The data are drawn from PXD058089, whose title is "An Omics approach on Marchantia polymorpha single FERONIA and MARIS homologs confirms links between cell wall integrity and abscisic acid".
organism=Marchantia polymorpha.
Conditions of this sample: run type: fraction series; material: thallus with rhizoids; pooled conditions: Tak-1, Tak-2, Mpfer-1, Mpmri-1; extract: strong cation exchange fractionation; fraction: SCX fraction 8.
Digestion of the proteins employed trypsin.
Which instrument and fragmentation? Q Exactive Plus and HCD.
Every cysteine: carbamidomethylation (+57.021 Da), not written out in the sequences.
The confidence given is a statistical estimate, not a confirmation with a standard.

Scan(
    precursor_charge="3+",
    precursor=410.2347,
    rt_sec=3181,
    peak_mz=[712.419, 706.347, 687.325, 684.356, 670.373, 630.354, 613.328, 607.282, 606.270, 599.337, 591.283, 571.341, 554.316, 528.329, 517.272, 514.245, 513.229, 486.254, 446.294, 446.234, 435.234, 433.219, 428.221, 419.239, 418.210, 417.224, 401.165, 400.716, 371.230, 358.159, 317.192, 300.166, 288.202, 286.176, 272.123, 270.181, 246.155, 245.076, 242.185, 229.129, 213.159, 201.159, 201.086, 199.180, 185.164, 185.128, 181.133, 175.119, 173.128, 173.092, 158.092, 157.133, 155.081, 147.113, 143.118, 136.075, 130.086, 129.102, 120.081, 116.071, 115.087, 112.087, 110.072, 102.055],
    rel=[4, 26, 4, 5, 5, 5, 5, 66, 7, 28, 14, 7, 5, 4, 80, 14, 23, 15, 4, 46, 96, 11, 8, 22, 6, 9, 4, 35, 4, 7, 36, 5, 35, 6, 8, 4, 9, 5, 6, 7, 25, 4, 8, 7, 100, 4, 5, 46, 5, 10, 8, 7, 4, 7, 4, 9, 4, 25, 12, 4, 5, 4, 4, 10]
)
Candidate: LKEDILAEAAR, confident
Mods: none
Chemical formula: C53H93N15O18
Error: -0.0 ppm
Explained intensity: 34%
Backbone bonds with an ion: 9 of 10
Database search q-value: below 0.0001
Precursor neutral mass: 1227.682 Da
Residues the ladder does not order: L1-K2
Fragment ions:
175.119,y1+
246.155,y2+
317.192,y3+
446.234,y4+
517.272,y5+
630.354,y6+
242.185,b2+
371.230,b3+
486.254,b4+
599.337,b5+
712.419,b6+
158.092,y1-NH3+
229.129,y2-NH3+
300.166,y3-NH3+
428.221,y4-H2O+
613.328,y6-NH3+
571.341,a5+
272.123,internal AEA
358.159,internal EDI
102.055,imm E
112.087,imm R-NH3